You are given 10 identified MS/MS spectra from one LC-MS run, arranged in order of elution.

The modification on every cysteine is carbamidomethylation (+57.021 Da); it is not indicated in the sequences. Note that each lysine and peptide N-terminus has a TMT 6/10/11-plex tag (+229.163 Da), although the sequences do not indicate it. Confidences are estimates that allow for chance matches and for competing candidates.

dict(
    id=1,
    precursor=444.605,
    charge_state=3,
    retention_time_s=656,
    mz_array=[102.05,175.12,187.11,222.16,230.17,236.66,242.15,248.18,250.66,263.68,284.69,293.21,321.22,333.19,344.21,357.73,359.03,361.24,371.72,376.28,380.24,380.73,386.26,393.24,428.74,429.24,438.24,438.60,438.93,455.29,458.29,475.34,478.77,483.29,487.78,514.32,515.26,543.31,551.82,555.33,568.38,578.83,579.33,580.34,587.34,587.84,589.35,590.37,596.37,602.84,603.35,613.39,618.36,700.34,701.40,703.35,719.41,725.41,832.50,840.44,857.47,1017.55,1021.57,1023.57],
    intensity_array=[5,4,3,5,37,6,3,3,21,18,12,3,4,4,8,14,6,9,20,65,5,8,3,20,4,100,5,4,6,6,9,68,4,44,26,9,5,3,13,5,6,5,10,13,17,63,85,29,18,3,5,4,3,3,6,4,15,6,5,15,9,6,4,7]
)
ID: NRIEDVK 99%
Modifications: only the fixed ones
Monoisotopic mass: 1330.7974 Da
Matched intensity: 52%
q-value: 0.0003
Fragment annotation: y1 376.28, y2 475.34, y3 590.37, y4 719.41, y5 832.50, b1 344.21, b2 2+ 250.66, b4 2+ 371.72, b5 857.47, b5 2+ 429.24, b6 2+ 478.77, y4-H2O 701.40, b2-NH3 483.29, b2-NH3 2+ 242.15, b3-NH3 596.37, b4-NH3 725.41, b5-NH3 840.44, p-H2O 3+ 438.60, p-NH3 3+ 438.93, imm. E 102.05, cleaved tag 230.17

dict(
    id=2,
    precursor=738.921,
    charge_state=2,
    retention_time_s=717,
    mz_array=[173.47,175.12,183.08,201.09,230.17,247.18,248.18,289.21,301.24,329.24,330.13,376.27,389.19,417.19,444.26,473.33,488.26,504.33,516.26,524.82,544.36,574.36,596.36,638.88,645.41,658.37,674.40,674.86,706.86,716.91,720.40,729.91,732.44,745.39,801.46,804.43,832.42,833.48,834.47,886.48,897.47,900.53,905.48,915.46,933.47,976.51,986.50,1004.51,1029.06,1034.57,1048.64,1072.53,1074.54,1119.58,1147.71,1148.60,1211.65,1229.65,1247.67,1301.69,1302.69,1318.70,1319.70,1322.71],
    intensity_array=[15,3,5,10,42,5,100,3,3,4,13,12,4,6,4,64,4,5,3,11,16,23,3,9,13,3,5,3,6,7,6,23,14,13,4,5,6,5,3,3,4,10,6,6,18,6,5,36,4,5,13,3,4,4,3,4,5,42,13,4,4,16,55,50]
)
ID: VNSQVEAGSK 90%
Modifications: only the fixed ones
Monoisotopic mass: 1475.8350 Da
Matched intensity: 13%
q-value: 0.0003
Fragment annotation: y1 376.27, y5 720.40, y8 1034.57, y9 1148.60, b1 329.24, b4 658.37, b6 886.48, y6-H2O 801.46, a1 301.24, p-H2O 2+ 729.91, cleaved tag 230.17

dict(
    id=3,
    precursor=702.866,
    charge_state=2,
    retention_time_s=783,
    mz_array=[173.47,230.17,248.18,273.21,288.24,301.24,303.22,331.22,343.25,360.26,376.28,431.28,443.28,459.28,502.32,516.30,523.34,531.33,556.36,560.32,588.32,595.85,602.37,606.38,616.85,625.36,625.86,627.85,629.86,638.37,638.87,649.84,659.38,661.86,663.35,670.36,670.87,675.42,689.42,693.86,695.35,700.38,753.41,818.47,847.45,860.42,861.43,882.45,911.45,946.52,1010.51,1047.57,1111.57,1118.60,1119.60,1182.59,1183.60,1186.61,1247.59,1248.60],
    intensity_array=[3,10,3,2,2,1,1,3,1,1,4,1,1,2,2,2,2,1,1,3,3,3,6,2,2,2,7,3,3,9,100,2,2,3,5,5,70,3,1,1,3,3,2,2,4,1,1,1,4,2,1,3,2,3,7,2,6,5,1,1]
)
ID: TQEM(+15.99)M(+15.99)FK 90%
Modifications: oxidation on M4 and oxidation on M5
Monoisotopic mass: 1403.7195 Da
Matched intensity: 32%
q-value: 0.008
Fragment annotation: y1 376.28, y2 523.34, b1 331.22, b2 459.28, b3 588.32, y3-CH4SO 606.38, y4-CH4SO 753.41, y5-CH4SO 882.45, y6-CH4SO 1010.51, a1 303.22, a2 431.28, a3 560.32, p-CH4SO 2+ 670.87, p-H2O 2+ 693.86, cleaved tag 230.17

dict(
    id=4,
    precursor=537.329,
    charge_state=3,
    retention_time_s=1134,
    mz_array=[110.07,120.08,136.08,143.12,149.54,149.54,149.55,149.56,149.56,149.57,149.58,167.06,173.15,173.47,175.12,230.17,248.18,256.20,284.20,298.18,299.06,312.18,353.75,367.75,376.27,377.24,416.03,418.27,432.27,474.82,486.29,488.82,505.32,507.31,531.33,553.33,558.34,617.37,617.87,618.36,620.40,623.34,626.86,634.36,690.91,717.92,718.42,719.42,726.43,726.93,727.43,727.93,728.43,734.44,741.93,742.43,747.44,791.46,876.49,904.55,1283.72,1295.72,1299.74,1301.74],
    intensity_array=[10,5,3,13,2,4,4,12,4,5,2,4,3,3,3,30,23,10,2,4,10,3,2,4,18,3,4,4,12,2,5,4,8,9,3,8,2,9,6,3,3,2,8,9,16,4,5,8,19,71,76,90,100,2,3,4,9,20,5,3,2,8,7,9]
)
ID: FKELEEK 90%
Modifications: only the fixed ones
Monoisotopic mass: 1608.9695 Da
Matched intensity: 17%
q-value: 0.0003
Fragment annotation: y1 376.27, y2 505.32, y3 634.36, y4 747.44, y5 876.49, y6 2+ 617.37, b1 377.24, b2 2+ 367.75, b3 2+ 432.27, b4 2+ 488.82, b5 2+ 553.33, p-H2O 3+ 531.33, imm. F 120.08, cleaved tag 230.17

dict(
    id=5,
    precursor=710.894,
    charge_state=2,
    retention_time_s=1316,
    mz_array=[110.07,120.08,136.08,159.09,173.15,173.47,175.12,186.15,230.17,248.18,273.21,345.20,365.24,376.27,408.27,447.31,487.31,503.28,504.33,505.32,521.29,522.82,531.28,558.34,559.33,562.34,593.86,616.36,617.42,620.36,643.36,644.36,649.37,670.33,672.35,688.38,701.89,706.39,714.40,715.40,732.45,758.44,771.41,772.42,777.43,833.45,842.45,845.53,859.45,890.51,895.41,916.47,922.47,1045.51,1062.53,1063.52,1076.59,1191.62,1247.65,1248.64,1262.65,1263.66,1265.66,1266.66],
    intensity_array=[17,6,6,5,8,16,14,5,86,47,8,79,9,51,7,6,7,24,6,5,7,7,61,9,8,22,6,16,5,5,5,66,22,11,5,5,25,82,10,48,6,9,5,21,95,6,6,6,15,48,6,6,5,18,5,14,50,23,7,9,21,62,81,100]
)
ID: DWLAGSGEK 99%
Modifications: only the fixed ones
Monoisotopic mass: 1419.7764 Da
Matched intensity: 59%
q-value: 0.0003
Fragment annotation: y1 376.27, y2 505.32, y3 562.34, y4 649.37, y5 706.39, y6 777.43, y7 890.51, y8 1076.59, b1 345.20, b2 531.28, b3 644.36, b4 715.40, b5 772.42, b6 859.45, b7 916.47, b8 1045.51, y2-H2O 487.31, y5-H2O 688.38, a2 503.28, a3 616.36, p-H2O 2+ 701.89, imm. W 159.09, cleaved tag 230.17

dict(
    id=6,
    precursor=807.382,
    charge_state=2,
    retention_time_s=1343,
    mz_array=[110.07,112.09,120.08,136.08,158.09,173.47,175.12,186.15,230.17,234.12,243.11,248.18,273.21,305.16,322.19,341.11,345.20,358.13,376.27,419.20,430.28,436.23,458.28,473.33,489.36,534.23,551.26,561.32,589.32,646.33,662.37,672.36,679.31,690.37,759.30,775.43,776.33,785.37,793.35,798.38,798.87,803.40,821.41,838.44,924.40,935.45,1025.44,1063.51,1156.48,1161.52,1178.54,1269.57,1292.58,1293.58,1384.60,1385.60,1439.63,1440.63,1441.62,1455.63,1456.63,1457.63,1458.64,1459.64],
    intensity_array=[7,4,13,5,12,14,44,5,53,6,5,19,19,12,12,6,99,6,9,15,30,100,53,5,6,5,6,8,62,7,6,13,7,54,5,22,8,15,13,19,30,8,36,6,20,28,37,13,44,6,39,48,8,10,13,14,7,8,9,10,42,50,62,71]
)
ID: DIMTMNQDNFR 99%
Modifications: only the fixed ones
Monoisotopic mass: 1612.7541 Da
Matched intensity: 68%
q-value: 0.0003
Fragment annotation: y1 175.12, y2 322.19, y3 436.23, y4 551.26, y5 679.31, y7 924.40, y8 1025.44, y9 1156.48, y10 1269.57, b1 345.20, b2 458.28, b3 589.32, b4 690.37, b5 821.41, b6 935.45, b7 1063.51, b8 1178.54, b9 1292.58, y1-NH3 158.09, y2-NH3 305.16, y3-NH3 419.20, y4-NH3 534.23, y6-NH3 776.33, b4-H2O 672.36, b5-H2O 803.40, b8-NH3 1161.52, a2 430.28, a3 561.32, a4 662.37, p-H2O 2+ 798.38, p-NH3 2+ 798.87, int(NQ) 243.11, int(NQD) 358.13, imm. R-NH3 112.09, imm. F 120.08, cleaved tag 230.17, b9 isotope 1293.58

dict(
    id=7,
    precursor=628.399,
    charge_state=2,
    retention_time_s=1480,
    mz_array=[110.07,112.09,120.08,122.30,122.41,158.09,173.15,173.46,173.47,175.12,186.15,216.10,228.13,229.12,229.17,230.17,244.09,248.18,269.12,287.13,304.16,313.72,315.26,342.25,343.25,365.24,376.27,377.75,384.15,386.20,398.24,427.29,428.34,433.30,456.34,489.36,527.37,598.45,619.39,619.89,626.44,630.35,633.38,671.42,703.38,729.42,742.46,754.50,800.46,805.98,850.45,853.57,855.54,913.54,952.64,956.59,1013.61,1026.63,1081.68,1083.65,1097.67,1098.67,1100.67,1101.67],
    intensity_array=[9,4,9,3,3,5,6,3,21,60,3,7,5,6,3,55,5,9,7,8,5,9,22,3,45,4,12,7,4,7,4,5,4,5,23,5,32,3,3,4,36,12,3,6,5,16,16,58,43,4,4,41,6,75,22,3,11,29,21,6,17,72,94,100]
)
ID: LLAVQVVER 99%
Modifications: only the fixed ones
Monoisotopic mass: 1254.7863 Da
Matched intensity: 54%
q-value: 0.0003
Fragment annotation: y1 175.12, y2 304.16, y5 630.35, y6 729.42, y7 800.46, y8 913.54, b1 343.25, b2 456.34, b3 527.37, b4 626.44, b5 754.50, b6 853.57, b7 952.64, b8 1081.68, y1-NH3 158.09, y2-NH3 287.13, y3-NH3 386.20, a1 315.26, a2 428.34, a4 598.45, p-H2O 2+ 619.39, p-NH3 2+ 619.89, int(VQ) 228.13, int(VE) 229.12, int(AVQV) 398.24, imm. R-NH3 112.09, cleaved tag 230.17

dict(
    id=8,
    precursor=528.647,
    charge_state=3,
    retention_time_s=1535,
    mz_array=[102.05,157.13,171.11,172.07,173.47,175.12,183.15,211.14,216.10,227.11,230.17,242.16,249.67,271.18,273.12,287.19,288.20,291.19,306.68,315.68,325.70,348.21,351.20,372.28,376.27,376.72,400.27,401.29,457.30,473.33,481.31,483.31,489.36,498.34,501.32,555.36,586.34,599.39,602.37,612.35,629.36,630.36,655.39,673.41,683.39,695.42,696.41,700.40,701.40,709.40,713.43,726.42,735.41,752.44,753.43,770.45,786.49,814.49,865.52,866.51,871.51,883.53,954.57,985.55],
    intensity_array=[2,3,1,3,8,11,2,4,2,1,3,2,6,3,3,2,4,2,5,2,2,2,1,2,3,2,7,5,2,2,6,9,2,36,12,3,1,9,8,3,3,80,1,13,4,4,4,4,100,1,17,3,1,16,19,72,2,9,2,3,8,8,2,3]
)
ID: GLTEAIGNTPLIR 99%
Modifications: only the fixed ones
Monoisotopic mass: 1582.9245 Da
Matched intensity: 91%
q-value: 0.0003
Fragment annotation: y1 175.12, y2 288.20, y3 401.29, y4 498.34, y4 2+ 249.67, y5 599.39, y6 713.43, y7 770.45, y8 883.53, y9 954.57, b1 287.19, b2 400.27, b3 501.32, b4 630.36, b5 701.40, b6 814.49, b7 871.51, b8 985.55, y2-NH3 271.18, y4-NH3 481.31, y5-H2O 2+ 291.19, y6-H2O 695.42, y6-NH3 696.41, y6-H2O 2+ 348.21, y7-H2O 752.44, y7-NH3 753.43, y7-H2O 2+ 376.72, y8-H2O 865.52, y8-NH3 866.51, b3-H2O 483.31, b4-H2O 612.35, b5-H2O 683.39, a2 372.28, a3 473.33, a4 602.37, a5 673.41, a6 786.49, int(IG) 171.11, int(GN) 172.07, int(PL-CO) 183.15, int(PL) 211.14, int(NT) 216.10, int(GNT) 273.12, imm. E 102.05, cleaved tag 230.17

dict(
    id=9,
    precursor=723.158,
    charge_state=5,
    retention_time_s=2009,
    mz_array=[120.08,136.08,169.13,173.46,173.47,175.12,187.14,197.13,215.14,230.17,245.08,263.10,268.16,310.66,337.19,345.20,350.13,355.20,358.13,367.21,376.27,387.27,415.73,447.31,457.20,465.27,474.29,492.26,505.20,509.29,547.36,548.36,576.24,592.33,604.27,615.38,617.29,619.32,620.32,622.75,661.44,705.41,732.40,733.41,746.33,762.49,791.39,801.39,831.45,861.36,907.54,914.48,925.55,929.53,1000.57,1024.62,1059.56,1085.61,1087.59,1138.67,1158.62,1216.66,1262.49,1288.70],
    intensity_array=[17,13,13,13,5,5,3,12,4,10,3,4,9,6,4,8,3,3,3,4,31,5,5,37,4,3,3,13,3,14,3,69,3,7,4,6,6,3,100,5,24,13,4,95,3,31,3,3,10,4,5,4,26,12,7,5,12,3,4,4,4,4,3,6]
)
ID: DFQIPVASFDEDCGTTAFDGANVYTITAK 99%
Modifications: only the fixed ones
Monoisotopic mass: 3610.7543 Da
Matched intensity: 79%
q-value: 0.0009
Fragment annotation: y1 376.27, y2 447.31, y3 548.36, y4 661.44, y5 762.49, y6 925.55, y7 1024.62, y8 1138.67, b1 345.20, b2 492.26, b3 620.32, b4 733.41, b6 929.53, b7 1000.57, b8 1087.59, y6-H2O 907.54, b9-H2O 1216.66, a3 592.33, a4 705.41, int(PV-CO) 169.13, int(TI-CO) 187.14, int(PV) 197.13, int(TI) 215.14, int(DE) 245.08, int(FD) 263.10, int(PVA) 268.16, int(SFD) 350.13, int(PVAS) 355.20, int(DGAN) 358.13, int(PVASFD) 617.29, imm. F 120.08, imm. Y 136.08, cleaved tag 230.17

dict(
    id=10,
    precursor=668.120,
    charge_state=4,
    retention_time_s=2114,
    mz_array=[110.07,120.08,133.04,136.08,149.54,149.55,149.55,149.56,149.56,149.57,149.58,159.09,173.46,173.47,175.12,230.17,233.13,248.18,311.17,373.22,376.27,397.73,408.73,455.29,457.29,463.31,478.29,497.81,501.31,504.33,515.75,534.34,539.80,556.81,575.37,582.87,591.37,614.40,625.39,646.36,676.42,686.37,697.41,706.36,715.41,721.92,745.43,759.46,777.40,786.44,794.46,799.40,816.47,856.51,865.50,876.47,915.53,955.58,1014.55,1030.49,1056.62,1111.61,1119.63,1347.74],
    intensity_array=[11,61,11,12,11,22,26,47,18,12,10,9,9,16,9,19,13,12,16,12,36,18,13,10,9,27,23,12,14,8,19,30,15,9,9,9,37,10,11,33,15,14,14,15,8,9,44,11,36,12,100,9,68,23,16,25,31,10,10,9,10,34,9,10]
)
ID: ESSLVAVFGIDPVNFAPYASK 99%
Modifications: only the fixed ones
Monoisotopic mass: 2668.4518 Da
Matched intensity: 44%
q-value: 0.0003
Fragment annotation: y1 376.27, y2 463.31, y3 534.34, y4 697.41, y5 794.46, y5 2+ 397.73, y6 865.50, y19 4+ 556.81, b4 646.36, b5 745.43, b6 816.47, b7 915.53, b9 1119.63, b11 1347.74, int(PVN) 311.17, imm. F 120.08, imm. Y 136.08, cleaved tag 230.17

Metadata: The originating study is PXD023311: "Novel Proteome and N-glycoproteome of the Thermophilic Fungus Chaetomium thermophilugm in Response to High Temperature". The biological material was derived from Thermochaetoides thermophila. Conditions of this sample: strain: CGMCC 3.17990; material: mycelium; medium: CCM medium; time: 3 days growth; temperature: 30, 50 and 55 °C mixed in one TMT set; fraction: 17. Digested with trypsin. The mass spectrometer used was Q Exactive Plus, with HCD as the fragmentation method.